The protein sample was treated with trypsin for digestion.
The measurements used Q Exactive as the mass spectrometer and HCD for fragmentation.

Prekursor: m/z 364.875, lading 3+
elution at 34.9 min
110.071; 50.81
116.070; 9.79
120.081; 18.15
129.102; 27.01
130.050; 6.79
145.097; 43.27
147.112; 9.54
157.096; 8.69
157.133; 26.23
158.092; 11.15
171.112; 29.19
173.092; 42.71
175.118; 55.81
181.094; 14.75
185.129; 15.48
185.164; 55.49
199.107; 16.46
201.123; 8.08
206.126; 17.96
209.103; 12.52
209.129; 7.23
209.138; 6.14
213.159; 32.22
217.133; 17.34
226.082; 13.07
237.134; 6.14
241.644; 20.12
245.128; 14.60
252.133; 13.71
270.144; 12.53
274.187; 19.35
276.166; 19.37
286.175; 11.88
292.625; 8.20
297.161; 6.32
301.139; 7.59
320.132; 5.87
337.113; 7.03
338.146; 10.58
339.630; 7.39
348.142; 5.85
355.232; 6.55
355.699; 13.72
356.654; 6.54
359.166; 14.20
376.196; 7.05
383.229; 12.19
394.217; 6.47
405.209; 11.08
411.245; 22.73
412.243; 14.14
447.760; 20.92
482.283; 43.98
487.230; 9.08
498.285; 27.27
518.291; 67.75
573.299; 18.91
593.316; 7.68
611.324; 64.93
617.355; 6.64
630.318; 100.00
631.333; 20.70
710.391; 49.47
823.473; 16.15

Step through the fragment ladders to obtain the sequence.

From precursor m/z 364.875 and charge 3+, the neutral mass comes to 1091.603 Da.

Reading the y ions from the C-terminus, with water plus a proton (19.018) as the start:
y1 175.118: +156.100 = R
y2 274.187: +99.069 = V
y3 411.245: +137.058 = H
y4 482.283: +71.038 = A
y5 611.324: +129.041 = E
y6 710.391: +99.067 = V
y7 823.473: +113.082 = L/I
Interval from the last y ion to the full peptide (MH+): 269.14 = a gap of unknown composition

b ions read from the N-terminal end; the starting point is a proton (1.007):
b2 199.107: +198.100 = a gap that may be P + T (this step gives no order)
b3 270.144: +71.037 = A
b4 383.229: +113.085 = L/I

From these steps alone: [198.100 Da]ALVEAHVR. L = Leu or Ile.

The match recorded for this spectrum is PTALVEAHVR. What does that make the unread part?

198.100 = PT (calculated 198.100)
The whole peptide comes to 1091.609 Da, against 1091.603 measured.

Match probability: 0.99
Annotated peaks: {"y5": 611.324, "y1": 175.118, "internal-LV-28": 185.164, "imm H": 110.071, "y6": 710.391, "y4": 482.283, "internal-TA-28": 145.097, "internal-TA": 173.092, "internal-LV": 213.159, "a2": 171.112, "y9^2": 498.285, "internal-AL-28": 157.133, "y3": 411.245, "y8^2": 447.760, "y4^2": 241.644, "y2": 274.187, "y3^2": 206.126, "b2": 199.107, "y7": 823.473, "internal-AL": 185.129, "b2-18": 181.094, "y7^2": 412.243, "y6^2": 355.699, "b3-18": 252.133, "b3": 270.144, "internal-AH": 209.103, "b4": 383.229, "internal-TAL": 286.175, "y1-17": 158.092, "internal-EAH": 338.146, "y5-18": 593.316, "a4": 355.232, "y3-17": 394.217, "y5-18^2": 297.161, "internal-HV": 237.134, "internal-HV-28": 209.138, "internal-EAH-18": 320.132}